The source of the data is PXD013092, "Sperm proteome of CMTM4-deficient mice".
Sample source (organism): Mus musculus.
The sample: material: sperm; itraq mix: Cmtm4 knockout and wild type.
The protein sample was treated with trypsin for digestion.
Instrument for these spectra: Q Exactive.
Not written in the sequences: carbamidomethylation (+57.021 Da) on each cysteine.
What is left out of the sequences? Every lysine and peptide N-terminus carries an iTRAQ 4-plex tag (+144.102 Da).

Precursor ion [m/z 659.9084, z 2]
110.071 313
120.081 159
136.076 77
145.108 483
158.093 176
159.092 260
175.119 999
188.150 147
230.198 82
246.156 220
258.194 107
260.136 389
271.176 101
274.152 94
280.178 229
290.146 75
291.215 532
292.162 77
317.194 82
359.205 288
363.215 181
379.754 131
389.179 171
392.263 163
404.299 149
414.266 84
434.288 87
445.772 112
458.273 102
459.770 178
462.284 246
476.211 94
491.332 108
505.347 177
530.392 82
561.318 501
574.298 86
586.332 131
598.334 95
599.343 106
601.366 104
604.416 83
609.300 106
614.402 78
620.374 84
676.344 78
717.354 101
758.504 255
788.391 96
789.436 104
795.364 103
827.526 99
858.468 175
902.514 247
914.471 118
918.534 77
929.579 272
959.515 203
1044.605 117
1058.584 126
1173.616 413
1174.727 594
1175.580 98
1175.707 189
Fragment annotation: y1+ +R (175.119) | y4+ +CIL (561.318) | y5+ +D (676.344) | y6+ +I (789.436) | y7+ +L (902.514) | b2+ +KL (530.392) | b4+ +ID (758.504) | b4++ (379.754) | b5+ +C (918.534) | b5++ (459.770) | y1-NH3+ (158.093) | y2-NH3+ (271.176) | tag ion (145.108)
Hits:
* KLIDCILR | 99%
Modifications: only the fixed ones; Chemical formula: C53[13C]6H107N15[15N]2O14S; Bond coverage: 6 of 7; Source protein: Tektin-4 (Tekt4, Q149S1); Position in protein: 280-287; Protein's organism: Mus musculus; Observed mass: 1317.802 Da